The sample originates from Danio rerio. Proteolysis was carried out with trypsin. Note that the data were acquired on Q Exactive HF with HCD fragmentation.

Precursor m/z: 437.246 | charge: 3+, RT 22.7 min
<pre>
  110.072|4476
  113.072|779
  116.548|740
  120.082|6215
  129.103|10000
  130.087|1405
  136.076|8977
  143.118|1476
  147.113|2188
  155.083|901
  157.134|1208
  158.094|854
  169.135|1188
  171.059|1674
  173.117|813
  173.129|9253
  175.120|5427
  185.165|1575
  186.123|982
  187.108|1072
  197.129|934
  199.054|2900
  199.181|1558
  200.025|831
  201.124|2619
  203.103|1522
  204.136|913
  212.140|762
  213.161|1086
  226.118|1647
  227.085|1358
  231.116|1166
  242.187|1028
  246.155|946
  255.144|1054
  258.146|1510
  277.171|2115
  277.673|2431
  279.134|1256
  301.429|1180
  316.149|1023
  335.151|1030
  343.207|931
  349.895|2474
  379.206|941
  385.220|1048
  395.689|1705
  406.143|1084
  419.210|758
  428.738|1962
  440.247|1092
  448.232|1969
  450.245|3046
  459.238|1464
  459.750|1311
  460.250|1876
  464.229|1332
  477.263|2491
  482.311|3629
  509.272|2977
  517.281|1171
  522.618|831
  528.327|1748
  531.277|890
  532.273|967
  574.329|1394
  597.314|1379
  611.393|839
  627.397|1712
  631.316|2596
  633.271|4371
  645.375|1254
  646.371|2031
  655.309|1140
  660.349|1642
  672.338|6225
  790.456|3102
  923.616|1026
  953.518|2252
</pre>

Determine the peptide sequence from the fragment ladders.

From precursor m/z 437.246 and charge 3+, the neutral mass comes to 1308.716 Da.

y ladder as read from the C-terminus, with water plus a proton (19.018) as the base:
y1 175.120: +156.102 = R
y2 246.155: +71.035 = A
y3 343.207: +97.052 = P
y4 528.327: +185.120 = K(+57.02)
y5 627.397: +99.070 = V
y6 790.456: +163.059 = Y
y7 953.518: +163.062 = Y
Mass difference, last y ion to MH+: 356.21 = a gap (residues unknown)

So far the sequence reads [356.21]YYVK[Carbamidomethyl]PAR, with masses in place of the unread parts.

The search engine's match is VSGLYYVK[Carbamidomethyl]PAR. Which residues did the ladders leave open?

VSGL weighs 356.206, for the gap of 356.21.
Total: 1308.719 Da calculated, 1308.716 Da from the precursor.

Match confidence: fairly high
Marked peaks:
Imm-Y 136.076
y1 175.120
y6 790.456
y7²⁺ 477.263
y7 953.518
y4 528.327
y5 627.397
b3-H2O 226.118
internal SGL 258.146
y10-NH3²⁺ 597.314
b2 187.108
y2 246.155
y3 343.207
y1-NH3 158.094